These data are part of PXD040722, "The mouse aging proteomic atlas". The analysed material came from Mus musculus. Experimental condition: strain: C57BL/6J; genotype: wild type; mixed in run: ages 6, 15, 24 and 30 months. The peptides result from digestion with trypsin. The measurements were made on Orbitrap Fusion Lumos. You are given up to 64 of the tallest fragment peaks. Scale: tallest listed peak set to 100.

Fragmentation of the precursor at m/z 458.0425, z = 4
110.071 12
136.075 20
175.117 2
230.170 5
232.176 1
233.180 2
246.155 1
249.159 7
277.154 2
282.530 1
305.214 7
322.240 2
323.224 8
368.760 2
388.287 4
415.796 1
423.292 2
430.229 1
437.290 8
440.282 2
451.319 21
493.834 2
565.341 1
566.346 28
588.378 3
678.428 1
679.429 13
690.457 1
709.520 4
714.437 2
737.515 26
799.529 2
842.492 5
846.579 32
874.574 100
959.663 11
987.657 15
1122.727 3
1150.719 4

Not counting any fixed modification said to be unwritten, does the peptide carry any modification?
Yes. To be listed: a TMTpro tag on the N-terminus, a TMTpro tag on K1 and a TMTpro tag on K7.

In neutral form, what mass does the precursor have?
Multiplying (m/z − 1.00728) by 4 gives a neutral mass of 1828.141 Da.

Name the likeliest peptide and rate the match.
(+304.21)-K(+304.21)HIYIDK(+304.21) - very strong

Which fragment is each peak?
110.07 -> imm. H, 136.08 -> imm. Y, 249.16 -> internal-IY-CO, 277.15 -> internal-IY, 305.21 -> whole tag, 451.32 -> y1, 566.35 -> y2, 679.43 -> y3, 709.52 -> a1, 737.52 -> b1, 842.49 -> y4, 846.58 -> a2, 874.57 -> b2, 959.66 -> a3, 987.66 -> b3, 1122.73 -> a4, 1150.72 -> b4

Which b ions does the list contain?
b1, b2, b3 and b4.

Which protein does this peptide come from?
Succinate--CoA ligase [ADP/GDP-forming] subunit alpha, mitochondrial (Suclg1, Q9WUM5), residues 48 to 54.

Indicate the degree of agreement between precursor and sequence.
Using the theoretical m/z of 458.0421, one obtains an error of +0.9 ppm.